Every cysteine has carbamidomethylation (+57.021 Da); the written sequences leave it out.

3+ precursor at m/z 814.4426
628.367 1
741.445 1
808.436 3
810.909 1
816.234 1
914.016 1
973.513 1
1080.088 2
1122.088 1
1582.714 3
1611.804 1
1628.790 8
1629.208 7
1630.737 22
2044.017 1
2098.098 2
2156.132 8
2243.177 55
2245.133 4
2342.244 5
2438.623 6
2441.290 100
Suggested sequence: VVSGGTDNHLFLVDLVDKNLTGK, 60%; alternatively another sequence or form, 40%
Ion assignments: {"y20": 2156.132, "y21": 2243.177, "y21 2+": 1122.088, "y22": 2342.244, "precursor-H2O 3+": 808.436, "precursor": 2441.290}

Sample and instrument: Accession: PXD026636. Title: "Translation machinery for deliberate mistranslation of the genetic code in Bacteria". Organism: Escherichia coli. Conditions of this sample: material: affinity-purified GFP-mCherry reporter protein; extract: trypsin and chymotrypsin digest. The proteins were cleaved with trypsin. What were the spectra measured on? timsTOF Pro.